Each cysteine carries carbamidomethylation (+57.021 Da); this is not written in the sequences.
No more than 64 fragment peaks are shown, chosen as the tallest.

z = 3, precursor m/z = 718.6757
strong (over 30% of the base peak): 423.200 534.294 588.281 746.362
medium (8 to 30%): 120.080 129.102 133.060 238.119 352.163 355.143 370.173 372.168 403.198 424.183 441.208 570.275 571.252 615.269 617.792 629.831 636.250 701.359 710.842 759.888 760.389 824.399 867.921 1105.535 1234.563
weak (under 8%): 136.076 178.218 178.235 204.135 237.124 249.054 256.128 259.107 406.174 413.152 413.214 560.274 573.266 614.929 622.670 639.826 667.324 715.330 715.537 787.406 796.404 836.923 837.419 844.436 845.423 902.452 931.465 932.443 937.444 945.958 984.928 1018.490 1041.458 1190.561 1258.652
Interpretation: IHKPHFCQPLPYPGMSMN (70%)
Measured neutral mass: 2153.005 Da
Fragment annotation:
760.389,b12^2+ 13C
759.888,b12^2+
1234.563,y11
629.831,b10^2+
133.060,y1
120.080,Imm-F
636.250,y6
937.444,b16-NH3^2+
136.076,Imm-Y
837.419,b14^2+ 13C
902.452,b15^2+
1258.652,b10
836.923,b14^2+
945.958,b16^2+

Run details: The digestion used trypsin. Spectra were recorded on Orbitrap Fusion Lumos using HCD fragmentation.